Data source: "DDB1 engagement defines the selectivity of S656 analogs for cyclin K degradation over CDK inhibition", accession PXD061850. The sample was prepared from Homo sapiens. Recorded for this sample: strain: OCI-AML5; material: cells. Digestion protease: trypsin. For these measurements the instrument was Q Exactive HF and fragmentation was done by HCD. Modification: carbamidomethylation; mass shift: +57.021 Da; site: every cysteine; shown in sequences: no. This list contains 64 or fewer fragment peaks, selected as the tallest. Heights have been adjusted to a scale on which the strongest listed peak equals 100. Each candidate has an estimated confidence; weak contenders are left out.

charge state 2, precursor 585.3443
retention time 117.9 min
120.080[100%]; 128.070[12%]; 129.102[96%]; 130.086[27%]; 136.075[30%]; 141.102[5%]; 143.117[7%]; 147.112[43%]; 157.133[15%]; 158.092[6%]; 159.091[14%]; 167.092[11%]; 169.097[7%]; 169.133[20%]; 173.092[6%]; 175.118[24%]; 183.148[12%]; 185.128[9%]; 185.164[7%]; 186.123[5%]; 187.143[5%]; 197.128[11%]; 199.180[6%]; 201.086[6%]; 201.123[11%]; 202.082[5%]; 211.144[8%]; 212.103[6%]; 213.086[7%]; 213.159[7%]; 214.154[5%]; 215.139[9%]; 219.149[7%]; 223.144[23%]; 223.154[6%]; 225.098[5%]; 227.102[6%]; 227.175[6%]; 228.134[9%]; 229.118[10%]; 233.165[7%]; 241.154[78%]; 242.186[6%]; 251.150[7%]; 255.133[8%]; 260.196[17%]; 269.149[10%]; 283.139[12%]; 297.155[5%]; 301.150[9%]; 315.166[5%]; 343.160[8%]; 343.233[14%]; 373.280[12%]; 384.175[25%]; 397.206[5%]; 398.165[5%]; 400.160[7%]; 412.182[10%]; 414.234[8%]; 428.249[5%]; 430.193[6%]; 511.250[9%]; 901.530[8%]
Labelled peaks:
m/z 147.11: y(1) +K
m/z 260.20: y(2) +L
m/z 373.28: y(3) +L
m/z 901.53: y(8)
m/z 269.15: b(2) +(+26)-EL
m/z 384.18: b(3) +D
m/z 129.10: y(1)-H2O
m/z 130.09: y(1)-NH3
m/z 242.19: y(2)-H2O
m/z 128.07: a(1)
m/z 241.15: a(2)
m/z 283.14: int. NSV-H2O
m/z 297.16: int. LNS-H2O
m/z 301.15: int. NSV
m/z 315.17: int. LNS
m/z 343.16: int. DLN
m/z 414.23: int. LNSV
m/z 430.19: int. DLNS
Top candidate: (+26)-ELDLNSVLLK
Confidence: very likely, 90%
Explained intensity: 43%
Source protein: Ribonuclease T2 (RNASET2, O00584)
Protein's organism: Homo sapiens
Observed mass: 1168.674 Da